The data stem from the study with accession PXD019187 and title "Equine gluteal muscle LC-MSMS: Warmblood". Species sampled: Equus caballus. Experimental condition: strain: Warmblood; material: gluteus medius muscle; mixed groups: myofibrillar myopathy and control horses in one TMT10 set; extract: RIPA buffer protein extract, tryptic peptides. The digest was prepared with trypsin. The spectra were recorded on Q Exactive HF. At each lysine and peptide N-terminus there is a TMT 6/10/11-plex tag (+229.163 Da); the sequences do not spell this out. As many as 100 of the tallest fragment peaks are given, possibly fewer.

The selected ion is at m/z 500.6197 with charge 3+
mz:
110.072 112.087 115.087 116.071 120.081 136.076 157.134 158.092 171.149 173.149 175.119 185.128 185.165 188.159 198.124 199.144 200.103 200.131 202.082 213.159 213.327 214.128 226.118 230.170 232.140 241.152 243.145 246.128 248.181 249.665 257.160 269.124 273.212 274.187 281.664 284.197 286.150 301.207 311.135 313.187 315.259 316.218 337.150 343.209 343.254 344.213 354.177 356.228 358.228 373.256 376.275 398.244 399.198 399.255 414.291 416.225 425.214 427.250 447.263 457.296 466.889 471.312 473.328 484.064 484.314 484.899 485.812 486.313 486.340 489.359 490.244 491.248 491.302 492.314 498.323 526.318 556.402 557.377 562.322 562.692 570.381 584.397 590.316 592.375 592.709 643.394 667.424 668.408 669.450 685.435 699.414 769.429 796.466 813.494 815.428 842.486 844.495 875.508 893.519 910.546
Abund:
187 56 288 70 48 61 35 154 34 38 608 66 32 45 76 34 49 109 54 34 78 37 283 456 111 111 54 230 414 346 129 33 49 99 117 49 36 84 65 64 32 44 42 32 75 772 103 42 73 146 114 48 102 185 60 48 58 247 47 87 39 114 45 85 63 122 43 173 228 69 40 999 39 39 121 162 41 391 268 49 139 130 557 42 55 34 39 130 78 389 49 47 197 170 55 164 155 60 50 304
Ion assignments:
y1: 175.119
y2: 274.187
y3: 373.256
y4: 486.340
y5: 557.377
y6: 685.435
y7: 813.494
y8: 910.546
b1: 344.213
b2: 491.248
b3: 590.316
b5: 815.428
y1-NH3: 158.092
y2-NH3: 257.160
y3-NH3: 356.228
y6-NH3: 668.408
y7-NH3: 796.466
y8-NH3: 893.519
y8-NH3 2+: 447.263
b2-CH4SO: 427.250
b3-CH4SO: 526.318
a1: 316.218
a3: 562.322
internal-AL-CO: 157.134
internal-VV-CO: 171.149
internal-AL: 185.128
internal-LV-CO: 185.165
internal-PQ-CO: 198.124
internal-VV: 199.144
internal-QA: 200.103
internal-LV: 213.159
internal-PQ: 226.118
internal-ALV: 284.197
internal-QAL: 313.187
internal-PQQ: 354.177
internal-PQQA: 425.214
imm R-NH3: 112.087
intact tag: 230.170
Call: NM[Oxidation]VPQQALVVR
Est. probability: 0.99
Calculated monoisotopic mass: 1498.8493 Da
Precursor mass error: -8.0 ppm
Explained intensity: 57%
Precursor neutral mass: 1498.837 Da